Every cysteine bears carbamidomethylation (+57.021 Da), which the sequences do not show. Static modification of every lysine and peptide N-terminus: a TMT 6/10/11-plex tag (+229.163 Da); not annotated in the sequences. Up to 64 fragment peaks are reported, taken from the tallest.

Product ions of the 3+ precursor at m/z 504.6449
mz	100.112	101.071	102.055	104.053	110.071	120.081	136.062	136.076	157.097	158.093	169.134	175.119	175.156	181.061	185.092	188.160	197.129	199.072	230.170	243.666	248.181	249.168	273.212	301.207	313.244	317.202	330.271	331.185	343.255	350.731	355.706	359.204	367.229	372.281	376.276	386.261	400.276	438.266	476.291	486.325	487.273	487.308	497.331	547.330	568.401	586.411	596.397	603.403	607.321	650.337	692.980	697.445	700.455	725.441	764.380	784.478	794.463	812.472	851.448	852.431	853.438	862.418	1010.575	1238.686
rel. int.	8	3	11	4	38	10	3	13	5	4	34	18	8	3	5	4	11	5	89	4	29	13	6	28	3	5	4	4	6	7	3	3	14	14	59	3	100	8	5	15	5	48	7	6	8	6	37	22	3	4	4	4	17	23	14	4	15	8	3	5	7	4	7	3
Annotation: y1 at 376.276, y3 at 603.403, y4 at 700.455, y4²⁺ at 350.731, b1 at 301.207, b2 at 400.276, b3 at 497.331, b4 at 596.397, b5 at 725.441, b6 at 812.472, y2-H2O at 486.325, y2-NH3 at 487.308, b6-H2O at 794.463, a1 at 273.212, a2 at 372.281, a4 at 568.401, a5 at 697.445, a6 at 784.478, int(SP-CO) at 157.097, int(VP-CO) at 169.134, int(SP) at 185.092, int(VP) at 197.129, immonium Q at 101.071, immonium E at 102.055, tag ion at 230.170
Top hit: AVPVESPVQK
ID confidence: 0.99
Could also be: -
Modified residues: only the fixed ones
Theoretical neutral mass: 1510.9125 Da
Mass error: +0.3 ppm
Bonds covered: 8 of 9
Organism: Homo sapiens
Neutral mass: 1510.913 Da

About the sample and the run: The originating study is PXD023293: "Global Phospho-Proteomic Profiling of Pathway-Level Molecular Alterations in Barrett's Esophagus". Taxon: Homo sapiens. Protease used: trypsin. What were the spectra measured on? Q Exactive HF-X. Note that fragments of known charge are reported as if singly charged.